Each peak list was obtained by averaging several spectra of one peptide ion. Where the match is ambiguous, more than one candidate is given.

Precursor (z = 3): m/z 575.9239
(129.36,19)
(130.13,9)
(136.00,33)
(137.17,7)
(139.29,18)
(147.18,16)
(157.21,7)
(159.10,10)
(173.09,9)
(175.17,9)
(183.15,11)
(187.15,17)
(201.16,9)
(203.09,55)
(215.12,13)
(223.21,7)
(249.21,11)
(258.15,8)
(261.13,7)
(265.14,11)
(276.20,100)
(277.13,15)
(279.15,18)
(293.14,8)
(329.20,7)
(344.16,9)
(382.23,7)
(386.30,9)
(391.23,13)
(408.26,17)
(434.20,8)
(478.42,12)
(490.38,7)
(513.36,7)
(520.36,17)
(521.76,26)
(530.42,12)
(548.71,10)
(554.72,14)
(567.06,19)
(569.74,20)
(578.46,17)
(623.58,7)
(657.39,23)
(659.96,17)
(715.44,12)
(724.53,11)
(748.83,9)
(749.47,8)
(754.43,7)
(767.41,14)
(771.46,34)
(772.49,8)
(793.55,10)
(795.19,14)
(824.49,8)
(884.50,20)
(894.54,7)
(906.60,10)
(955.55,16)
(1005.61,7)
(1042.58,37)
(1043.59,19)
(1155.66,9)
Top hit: M[+15.9949]MEYLSALNHEDTR
P(correct): 0.70
Also possible: MM[+15.9949]EYLSALNHEDTR 0.30
The doubt is over which residue is modified.
Ions assigned (best match):
276.20  y2
1042.58  y9
771.46  y6
136.00  imm. Y
521.76  y9++
657.39  y5
884.50  y7
1043.59  y9 13C
279.15  b2
520.36  y4
578.46  y10++
408.26  b3
955.55  y8 or b8
767.41  b13-H2O++
391.23  y3
478.42  b8++ or y8++
715.44  y12-H2O++
724.53  y12++
175.17  y1
1155.66  y10
772.49  y6 13C
824.49  b7-H2O
329.20  y5++
261.13  b2-H2O
157.21  y1-H2O
754.43  y6-NH3

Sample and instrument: The analysed material came from Zea mays. These are HCD spectra. Fragment m/z values are accurate only to about 0.5.